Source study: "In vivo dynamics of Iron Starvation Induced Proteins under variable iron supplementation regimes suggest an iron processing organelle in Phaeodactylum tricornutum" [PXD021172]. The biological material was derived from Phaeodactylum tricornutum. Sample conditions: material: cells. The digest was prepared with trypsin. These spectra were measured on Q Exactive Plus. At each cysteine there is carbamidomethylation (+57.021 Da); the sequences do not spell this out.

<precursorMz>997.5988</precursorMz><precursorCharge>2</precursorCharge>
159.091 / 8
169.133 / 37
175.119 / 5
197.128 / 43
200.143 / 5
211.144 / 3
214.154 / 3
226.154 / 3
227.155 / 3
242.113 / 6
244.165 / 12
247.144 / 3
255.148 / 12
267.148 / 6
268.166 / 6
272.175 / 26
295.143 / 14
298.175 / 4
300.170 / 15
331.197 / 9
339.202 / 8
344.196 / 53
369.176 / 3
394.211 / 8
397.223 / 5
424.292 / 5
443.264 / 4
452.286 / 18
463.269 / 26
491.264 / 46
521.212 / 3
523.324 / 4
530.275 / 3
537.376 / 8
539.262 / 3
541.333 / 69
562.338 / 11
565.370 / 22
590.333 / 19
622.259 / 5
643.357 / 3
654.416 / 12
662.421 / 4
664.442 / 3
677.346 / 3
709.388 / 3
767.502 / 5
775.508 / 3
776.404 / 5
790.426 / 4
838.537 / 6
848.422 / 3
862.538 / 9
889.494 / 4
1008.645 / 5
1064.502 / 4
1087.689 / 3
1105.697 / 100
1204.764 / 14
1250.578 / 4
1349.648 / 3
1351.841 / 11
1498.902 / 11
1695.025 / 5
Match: WLPVFFVPGLALLPLSPK, 0.99
Modifications: none
Chemical formula: C103H156N20O20
Monoisotopic mass: 1993.1805 Da
Mass error: +1.3 ppm
Explained intensity: 81%
Backbone bonds with an ion: 13 of 17
From protein: Uncharacterized protein (PTTT1_LOCUS11904, A0A8J9X2R6)
Position in protein: 61-78
Protein's organism: Phaeodactylum tricornutum
Stretches of unproven order: W1-L2, G9-L10, P14-L15, P17-K18
Peak annotations: 159.091 W immonium, 169.133 internal PV-CO, 197.128 internal PV, 211.144 internal LP, 226.154 y2-H2O, 244.165 y2, 247.144 internal VF, 267.148 internal FF-CO, 268.166 internal PGL, 272.175 a2, 295.143 internal FF, 298.175 internal PLS, 300.170 b2, 331.197 y3, 339.202 internal PGLA, 344.196 internal PVF, 394.211 internal VFF, 397.223 b3, 452.286 internal PGLAL, 491.264 internal PVFF, 523.324 y5-H2O, 541.333 y5, 565.370 internal PGLALL, 590.333 internal PVFFV, 643.357 b5, 654.416 y6, 767.502 y7, 790.426 b6, 838.537 y8, 889.494 b7, 1008.645 y10, 1087.689 y11-H2O, 1105.697 y11, 1204.764 y12, 1351.841 y13, 1498.902 y14, 1695.025 y16